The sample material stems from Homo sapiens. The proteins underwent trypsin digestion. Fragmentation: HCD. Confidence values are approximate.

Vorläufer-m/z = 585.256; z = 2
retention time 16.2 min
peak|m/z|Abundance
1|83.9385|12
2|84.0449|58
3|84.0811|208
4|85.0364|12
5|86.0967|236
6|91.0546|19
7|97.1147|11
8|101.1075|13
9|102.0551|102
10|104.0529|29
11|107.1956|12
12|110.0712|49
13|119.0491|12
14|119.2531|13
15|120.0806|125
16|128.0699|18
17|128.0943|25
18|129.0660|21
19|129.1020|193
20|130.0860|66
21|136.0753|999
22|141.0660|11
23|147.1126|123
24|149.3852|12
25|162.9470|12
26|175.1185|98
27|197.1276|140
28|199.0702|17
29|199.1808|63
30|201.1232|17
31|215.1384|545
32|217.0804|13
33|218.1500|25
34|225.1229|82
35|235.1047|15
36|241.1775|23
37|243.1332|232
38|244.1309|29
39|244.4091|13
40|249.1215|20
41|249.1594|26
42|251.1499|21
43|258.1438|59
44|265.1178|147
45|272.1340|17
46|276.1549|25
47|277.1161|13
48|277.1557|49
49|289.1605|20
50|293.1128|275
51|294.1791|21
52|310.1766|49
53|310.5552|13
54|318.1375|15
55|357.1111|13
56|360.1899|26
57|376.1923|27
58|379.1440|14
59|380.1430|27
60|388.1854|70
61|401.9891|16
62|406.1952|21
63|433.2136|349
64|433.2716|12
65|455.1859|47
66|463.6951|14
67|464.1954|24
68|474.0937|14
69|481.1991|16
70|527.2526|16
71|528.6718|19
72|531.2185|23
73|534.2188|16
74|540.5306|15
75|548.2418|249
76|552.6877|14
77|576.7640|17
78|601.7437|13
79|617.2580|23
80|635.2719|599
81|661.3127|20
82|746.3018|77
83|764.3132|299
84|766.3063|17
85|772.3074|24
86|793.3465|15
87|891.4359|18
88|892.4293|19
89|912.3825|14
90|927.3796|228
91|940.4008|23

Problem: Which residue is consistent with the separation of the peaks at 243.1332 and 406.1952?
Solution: Peak-to-peak difference 163.0620; matches tyrosine (Y), residue mass 163.0633.

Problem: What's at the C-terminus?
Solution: Residue: arginine (R).

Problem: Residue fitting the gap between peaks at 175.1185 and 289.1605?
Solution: For a gap of 114.0420, the match is asparagine (N), with residue mass 114.0429.

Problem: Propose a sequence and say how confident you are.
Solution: ELYESN(deam)GSNR
Posterior probability: 99%

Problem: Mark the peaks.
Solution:
175.1185  y1+
289.1605  y2+
376.1923  y3+
433.2136  y4+
548.2418  y5+
635.2719  y6+
318.1375  y6++
764.3132  y7+
927.3796  y8+
464.1954  y8++
243.1332  b2+
406.1952  b3+
272.1340  y2-NH3+
531.2185  y5-NH3+
617.2580  y6-H2O+
746.3018  y7-H2O+
455.1859  y8-H2O++
225.1229  b2-H2O+
388.1854  b3-H2O+
102.0551  a1+
215.1384  a2+
199.0702  internal ES-H2O
217.0804  internal ES
249.1594  internal LY-CO
265.1178  internal YE-CO
277.1557  internal LY
293.1128  internal YE
380.1430  internal YES
84.0449  Imm-E-H2O
86.0967  Imm-L/I
136.0753  Imm-Y

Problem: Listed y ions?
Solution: y1, y2, y3, y4, y5, y6, y7 and y8.

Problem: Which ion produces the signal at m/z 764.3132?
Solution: For m/z 764.3132, the assignment is y7+: the last 7 residues (ESNGSNR), charge 1+.

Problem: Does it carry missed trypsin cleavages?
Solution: Missed sites: 0.

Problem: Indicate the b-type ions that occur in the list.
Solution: b2 and b3.